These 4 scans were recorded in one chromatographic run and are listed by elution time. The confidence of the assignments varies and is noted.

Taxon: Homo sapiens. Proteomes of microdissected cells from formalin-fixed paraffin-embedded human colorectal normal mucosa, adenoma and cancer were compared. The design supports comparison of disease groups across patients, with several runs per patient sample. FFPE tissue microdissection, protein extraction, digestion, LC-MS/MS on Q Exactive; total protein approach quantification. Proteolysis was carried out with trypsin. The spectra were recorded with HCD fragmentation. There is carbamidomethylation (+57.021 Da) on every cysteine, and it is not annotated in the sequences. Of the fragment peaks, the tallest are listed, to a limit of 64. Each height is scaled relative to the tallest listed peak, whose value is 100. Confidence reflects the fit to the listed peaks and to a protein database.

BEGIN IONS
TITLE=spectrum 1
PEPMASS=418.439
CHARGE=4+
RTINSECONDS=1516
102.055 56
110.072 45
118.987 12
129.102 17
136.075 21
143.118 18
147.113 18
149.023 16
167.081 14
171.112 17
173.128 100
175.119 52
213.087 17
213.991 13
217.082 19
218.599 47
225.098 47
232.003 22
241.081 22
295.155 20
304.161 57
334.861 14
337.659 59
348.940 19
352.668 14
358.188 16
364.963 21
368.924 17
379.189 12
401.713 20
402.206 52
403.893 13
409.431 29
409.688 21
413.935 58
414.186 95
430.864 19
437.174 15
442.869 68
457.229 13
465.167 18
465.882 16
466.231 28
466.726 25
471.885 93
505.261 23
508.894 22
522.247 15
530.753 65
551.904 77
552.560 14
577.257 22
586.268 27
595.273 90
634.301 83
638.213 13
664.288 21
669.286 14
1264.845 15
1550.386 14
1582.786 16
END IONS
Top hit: QESHEQEVN(+0.98)REER [confident, 98%]
Elemental formula: C65H103N23O29
Peak labels: imm. E at 102.055, imm. H at 110.072, y1 at 175.119, internal ES at 217.082, internal SH at 225.098, b2-17 at 241.081, y4(2+) at 295.155, y2 at 304.161, y5(2+) at 352.668, y6(2+) at 402.206, parent-18(4+) at 413.935, parent-17(4+) at 414.186, y10(3+) at 442.869, b4-17 at 465.167, y7(2+) at 466.726, y11(3+) at 471.885, y8(2+) at 530.753, y9-18(2+) at 586.268, y9(2+) at 595.273

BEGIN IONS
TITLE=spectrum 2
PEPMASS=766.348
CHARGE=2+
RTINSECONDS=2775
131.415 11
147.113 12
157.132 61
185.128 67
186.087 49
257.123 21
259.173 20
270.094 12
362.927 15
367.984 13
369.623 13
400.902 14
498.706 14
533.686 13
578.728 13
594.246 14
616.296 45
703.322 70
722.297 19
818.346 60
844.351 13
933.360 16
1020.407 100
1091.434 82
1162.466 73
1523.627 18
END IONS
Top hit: ALGQAASDN(+0.98)SGPEDAK [confident, 99%]
Elemental formula: C61H98N18O28
Peak labels: y1 at 147.113, a2 at 157.132, b2 at 185.128, internal GQ at 186.087, internal GQA at 257.123, y6 at 616.296, y7 at 703.322, y8 at 818.346, y9 at 933.360, y10 at 1020.407, y11 at 1091.434, y12 at 1162.466

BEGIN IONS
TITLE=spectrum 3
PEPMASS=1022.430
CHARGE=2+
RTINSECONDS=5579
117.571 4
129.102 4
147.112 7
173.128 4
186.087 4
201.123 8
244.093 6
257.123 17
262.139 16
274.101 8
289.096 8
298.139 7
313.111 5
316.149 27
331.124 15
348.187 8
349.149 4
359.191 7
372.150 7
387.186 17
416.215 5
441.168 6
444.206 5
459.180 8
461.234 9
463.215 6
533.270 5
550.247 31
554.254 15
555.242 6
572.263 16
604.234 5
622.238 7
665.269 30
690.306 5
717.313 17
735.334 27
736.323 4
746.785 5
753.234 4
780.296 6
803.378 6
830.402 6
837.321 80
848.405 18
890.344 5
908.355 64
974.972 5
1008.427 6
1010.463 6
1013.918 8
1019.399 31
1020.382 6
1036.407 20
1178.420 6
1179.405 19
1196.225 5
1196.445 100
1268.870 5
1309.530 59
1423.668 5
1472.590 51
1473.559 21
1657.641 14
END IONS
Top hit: LSDAGQYLCQAGDDSNSN(+0.98)K [possible, 50%]; else LSDAGQYLCQAGDDSN(+0.98)SNK [possible, 50%]
The doubt is over which residue is modified.
Peak labels, taking the likeliest candidate: y1-18 at 129.102, y1 at 147.112, a2 at 173.128, internal GQ at 186.087, b2 at 201.123, internal DAG at 244.093, internal AGQ at 257.123, y2 at 262.139, internal SDA at 274.101, internal CQ at 289.096, b3-18 at 298.139, b3 at 316.149, internal SDAG at 331.124, internal GQY at 349.149, a4 at 359.191, internal DAGQ at 372.150, b4 at 387.186, a5 at 416.215, b5 at 444.206, y4 at 463.215, y5 at 550.247, b6-18 at 554.254, b6-17 at 555.242, b6 at 572.263, y6 at 665.269, b7-18 at 717.313, b7 at 735.334, y7 at 780.296, b8-18 at 830.402, y8 at 837.321, b8 at 848.405, y9-18 at 890.344, y9 at 908.355, b9 at 1008.427, parent-17(2+) at 1013.918, y10-17 at 1019.399, y10 at 1036.407, y11-18 at 1178.420, y11-17 at 1179.405, y11 at 1196.445, y12 at 1309.530, y13 at 1472.590

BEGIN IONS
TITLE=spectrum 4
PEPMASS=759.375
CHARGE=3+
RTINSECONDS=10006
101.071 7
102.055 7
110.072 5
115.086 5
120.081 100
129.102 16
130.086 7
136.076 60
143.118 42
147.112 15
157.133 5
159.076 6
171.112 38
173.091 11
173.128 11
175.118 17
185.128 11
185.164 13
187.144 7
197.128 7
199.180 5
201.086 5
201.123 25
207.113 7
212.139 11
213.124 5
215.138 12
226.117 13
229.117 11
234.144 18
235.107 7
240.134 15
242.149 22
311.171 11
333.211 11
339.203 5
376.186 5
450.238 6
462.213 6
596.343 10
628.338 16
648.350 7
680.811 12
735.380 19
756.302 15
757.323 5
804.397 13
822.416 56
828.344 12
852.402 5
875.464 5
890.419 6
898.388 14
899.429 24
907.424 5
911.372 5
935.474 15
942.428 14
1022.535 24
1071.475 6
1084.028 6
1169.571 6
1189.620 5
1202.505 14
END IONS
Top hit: AVATEANNSTFFSISSSDLVSK isolated at M+1 [probable, 90%]
Elemental formula: C98H155N25O37
Peak labels: imm. E at 102.055, imm. F at 120.081, y1-18 at 129.102, y1-17 at 130.086, a2 at 143.118, y1 at 147.112, b2 at 171.112, internal AT at 173.091, internal SI-28 at 173.128, internal EA at 201.086, internal SI at 201.123, internal FS-28 at 207.113, y4-17(2+) at 215.138, internal DL at 229.117, y2 at 234.144, internal FS at 235.107, b3 at 242.149, y3 at 333.211, y6 at 648.350, y7 at 735.380, y8-18 at 804.397, y8 at 822.416, y10 at 1022.535